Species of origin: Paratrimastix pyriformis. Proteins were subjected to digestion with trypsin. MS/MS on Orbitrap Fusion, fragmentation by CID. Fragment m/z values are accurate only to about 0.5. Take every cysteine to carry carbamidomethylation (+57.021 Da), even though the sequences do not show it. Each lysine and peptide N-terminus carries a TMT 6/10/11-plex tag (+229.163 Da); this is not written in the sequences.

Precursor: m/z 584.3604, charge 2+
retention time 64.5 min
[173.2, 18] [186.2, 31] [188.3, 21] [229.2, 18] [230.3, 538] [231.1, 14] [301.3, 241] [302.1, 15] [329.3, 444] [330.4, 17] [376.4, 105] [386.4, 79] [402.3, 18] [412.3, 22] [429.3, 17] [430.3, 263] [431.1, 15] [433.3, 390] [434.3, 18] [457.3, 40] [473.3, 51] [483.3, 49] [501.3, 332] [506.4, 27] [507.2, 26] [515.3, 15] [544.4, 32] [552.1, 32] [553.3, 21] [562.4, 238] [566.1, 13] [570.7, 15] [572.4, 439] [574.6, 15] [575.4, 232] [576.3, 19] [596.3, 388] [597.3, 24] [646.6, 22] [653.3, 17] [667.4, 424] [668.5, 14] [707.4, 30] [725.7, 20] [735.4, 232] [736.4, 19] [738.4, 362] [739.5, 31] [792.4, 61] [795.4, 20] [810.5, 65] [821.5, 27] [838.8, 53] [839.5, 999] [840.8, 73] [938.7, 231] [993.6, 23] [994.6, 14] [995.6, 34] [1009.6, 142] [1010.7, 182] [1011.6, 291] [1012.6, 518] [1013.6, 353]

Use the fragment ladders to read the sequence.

Neutral mass 1166.706 Da (precursor m/z 584.3604, 2+).

The y series is read from the C-terminus and starts from water plus a proton (19.018):
y1 376.4: +357.4 = K(+229.16)
y2 433.3: +56.9 = G
y3 596.3: +163.0 = Y
y4 667.4: +71.1 = A
y5 738.4: +71.0 = A
y6 839.5: +101.1 = T
The last y ion falls 328.2 short of MH+, which corresponds to V with the terminal +229.16

b series from the N-terminal end, starting value H+ (1.007):
b1 329.3: +328.3 = V with the terminal +229.16
b2 430.3: +101.0 = T
b3 501.3: +71.0 = A
b4 572.4: +71.1 = A
b5 735.4: +163.0 = Y
b6 792.4: +57.0 = G
The gap from the last b ion to the whole peptide (MH+, less water) is 357.3, which corresponds to K(+229.16)

The match is the peptide VTAAYGK. Its calculated mass is 1166.707 Da.

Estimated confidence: firm
Fragment assignments:
301.3 → a1
329.3 → b1
376.4 → y1
412.3 → b2-H2O
430.3 → b2
431.1 → b2 13C
433.3 → y2
434.3 → y2 13C
473.3 → a3
483.3 → b3-H2O
501.3 → b3
544.4 → a4
572.4 → b4
575.4 → precursor-H2O^2+
596.3 → y3
597.3 → y3 13C
667.4 → y4
668.5 → y4 13C
707.4 → a5
735.4 → b5
736.4 → b5 13C
738.4 → y5
739.5 → y5 13C
792.4 → b6
821.5 → y6-H2O
839.5 → y6